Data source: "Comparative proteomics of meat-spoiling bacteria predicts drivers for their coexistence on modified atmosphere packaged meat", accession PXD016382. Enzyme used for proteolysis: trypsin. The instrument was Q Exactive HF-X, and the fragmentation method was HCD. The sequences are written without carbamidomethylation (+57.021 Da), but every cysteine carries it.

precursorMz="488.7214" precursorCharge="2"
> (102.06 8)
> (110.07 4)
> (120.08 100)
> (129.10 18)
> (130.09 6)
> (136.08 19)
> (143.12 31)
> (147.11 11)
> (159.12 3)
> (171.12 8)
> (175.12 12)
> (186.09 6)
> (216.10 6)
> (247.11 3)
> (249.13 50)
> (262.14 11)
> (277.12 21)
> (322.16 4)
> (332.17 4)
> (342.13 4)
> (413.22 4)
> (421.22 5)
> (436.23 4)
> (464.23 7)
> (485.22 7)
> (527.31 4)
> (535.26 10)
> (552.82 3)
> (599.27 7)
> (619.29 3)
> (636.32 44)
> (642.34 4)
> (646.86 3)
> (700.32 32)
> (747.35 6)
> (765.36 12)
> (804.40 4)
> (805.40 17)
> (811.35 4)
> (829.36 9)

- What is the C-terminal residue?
  Arginine, written R.

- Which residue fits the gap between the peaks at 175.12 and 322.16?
  Observed difference: 147.04. Matching residue: methionine (M) with oxidation. Residue mass: 147.04.

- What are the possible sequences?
  FETNYM[+15.9949]R 0.98

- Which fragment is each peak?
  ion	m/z
imm(F)	120.08
a2+	249.13
y5-CH4SO+	636.32
y5+	700.32
b2+	277.12
imm(Y)	136.08
y1+	175.12
y6-CH4SO+	765.36
y6+	829.36
imm(E)	102.06
y3+	485.22
y4+	599.27
int(TN)	216.10
y3-CH4SO+	421.22
y6-H2O+	811.35
y2+	322.16

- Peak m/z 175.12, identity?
  Peak m/z 175.12 -> y1+: the last residue (R), charge 1+.